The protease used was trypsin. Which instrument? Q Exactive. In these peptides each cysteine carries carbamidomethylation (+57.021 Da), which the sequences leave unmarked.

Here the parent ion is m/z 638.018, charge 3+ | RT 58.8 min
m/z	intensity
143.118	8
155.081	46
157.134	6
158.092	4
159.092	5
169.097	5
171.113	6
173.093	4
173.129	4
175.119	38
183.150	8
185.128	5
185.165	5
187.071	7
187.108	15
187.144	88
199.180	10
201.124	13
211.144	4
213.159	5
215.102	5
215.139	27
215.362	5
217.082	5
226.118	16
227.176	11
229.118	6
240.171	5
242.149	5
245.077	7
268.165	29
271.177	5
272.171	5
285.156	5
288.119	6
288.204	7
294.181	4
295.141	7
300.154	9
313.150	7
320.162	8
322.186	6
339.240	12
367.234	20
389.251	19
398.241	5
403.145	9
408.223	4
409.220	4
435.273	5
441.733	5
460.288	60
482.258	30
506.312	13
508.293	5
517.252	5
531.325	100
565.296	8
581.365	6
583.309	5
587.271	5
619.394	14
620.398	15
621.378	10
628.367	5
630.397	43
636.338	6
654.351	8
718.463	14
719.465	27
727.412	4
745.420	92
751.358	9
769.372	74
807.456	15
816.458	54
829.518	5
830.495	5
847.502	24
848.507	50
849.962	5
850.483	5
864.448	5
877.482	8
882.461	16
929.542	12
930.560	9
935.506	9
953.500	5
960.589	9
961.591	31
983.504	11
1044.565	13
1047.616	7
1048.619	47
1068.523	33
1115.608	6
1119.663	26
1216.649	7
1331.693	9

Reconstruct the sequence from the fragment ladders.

The precursor has m/z 638.018 and charge 3+, which gives a neutral mass of 1911.032 Da.

Reading from the C-terminal end, the y series starts at water plus a proton (19.018):
y1 175.119: +156.101 = R
y2 288.204: +113.085 = L/I
y3 389.251: +101.047 = T
y4 460.288: +71.037 = A
y5 531.325: +71.037 = A
y6 630.397: +99.072 = V
y7 745.420: +115.023 = D
y8 816.458: +71.038 = A
y9 929.542: +113.084 = L/I
y10 1044.565: +115.023 = D
y11 1115.608: +71.043 = A
y12 1216.649: +101.041 = T
y13 1331.693: +115.044 = D
Difference between MH+ and the last y ion: 580.35 = a stretch that the mass alone does not identify

b ladder as read from the N-terminus, with a proton (1.007) as the base:
b2 215.139: +214.132 = a gap, perhaps L/I + T
b? 581.365: +366.226 = a stretch that the mass alone does not identify
b? 983.504: +402.139 = a stretch that the mass alone does not identify

Together the steps give {214.132}{366.226}DTADLADVAATLR, with each open stretch written as its mass. Read L as L or I.

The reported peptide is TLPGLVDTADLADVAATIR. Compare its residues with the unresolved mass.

TL weighs 214.132, for the gap of 214.132.
PGLV weighs 366.227, for the gap of 366.226.
The whole peptide comes to 1911.031 Da, against 1911.032 measured.

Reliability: very high
Fragment ions:
* 531.325 = y(5)
* 745.420 = y(7)
* 187.144 = a(2)
* 460.288 = y(4)
* 816.458 = y(8)
* 630.397 = y(6)
* 175.119 = y(1)
* 482.258 = internal-PGLVD
* 268.165 = internal-LPG
* 215.139 = b(2)
* 367.234 = internal-PGLV
* 389.251 = y(3)
* 1044.565 = y(10)
* 929.542 = y(9)
* 983.504 = b(10)
* 403.145 = internal-DTAD
* 300.154 = internal-ADL
* 1331.693 = y(13)
* 288.204 = y(2)
* 1216.649 = y(12)
* 1115.608 = y(11)
* 581.365 = b(6)
* 288.119 = internal-DTA
* 242.149 = internal-VAA
* 271.177 = y(2)-17
* 583.309 = internal-PGLVDT
* 294.181 = b(3)-18
* 158.092 = y(1)-17
* 727.412 = y(7)-18
Probable co-eluting peptide: GPASLEVLALFR, 2+, precursor 636.87. Ions: b(2) 155.081, b(3) 226.118, b(4) 313.150, y(2) 322.186, y(3) 435.273, y(4) 506.312, y(5) 619.394, b(7) 654.351, y(6) 718.463, y(7) 847.502, y(8) 960.589, y(9) 1047.616